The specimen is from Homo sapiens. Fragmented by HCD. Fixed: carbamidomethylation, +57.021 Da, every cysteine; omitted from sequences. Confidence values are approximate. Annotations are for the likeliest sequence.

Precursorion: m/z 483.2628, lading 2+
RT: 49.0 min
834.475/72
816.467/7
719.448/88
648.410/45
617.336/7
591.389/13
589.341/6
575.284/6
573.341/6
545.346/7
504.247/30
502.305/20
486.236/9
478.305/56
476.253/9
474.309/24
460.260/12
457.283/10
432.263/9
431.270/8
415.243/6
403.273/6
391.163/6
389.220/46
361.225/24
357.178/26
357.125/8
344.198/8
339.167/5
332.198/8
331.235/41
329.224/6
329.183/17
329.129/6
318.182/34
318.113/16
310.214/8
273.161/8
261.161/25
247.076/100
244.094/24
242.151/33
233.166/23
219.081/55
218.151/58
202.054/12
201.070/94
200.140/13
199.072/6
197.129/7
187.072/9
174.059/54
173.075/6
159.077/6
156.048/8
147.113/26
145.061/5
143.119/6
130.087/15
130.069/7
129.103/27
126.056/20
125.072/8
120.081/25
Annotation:
147.113: y_1
218.151: y_2
331.235: y_3
478.305: y_4
591.389: y_5
648.410: y_6
719.448: y_7
834.475: y_8
247.076: b_2
318.113: b_3
129.103: y_1-18
130.087: y_1-17
200.140: y_2-18
816.467: y_8-18
357.125: b_4-18
219.081: a_2
159.077: int. DA-28
187.072: int. DA
233.166: int. IF-28
242.151: int. AGI
244.094: int. DAG
261.161: int. IF
318.182: int. GIF
332.198: int. FIA
357.178: int. DAGI
389.220: int. AGIF
431.270: int. GIFI
120.081: imm(F)
Proposed peptide: MDAGIFIAK 0.99
PTMs: none
Error: +6.1 ppm
Intensity explained: 65%
Bond coverage: 8 of 8
Protein: Phosphatidylinositol-3-phosphate phosphatase MTMR7 (MTMR7, Q9Y216)
Organism: Homo sapiens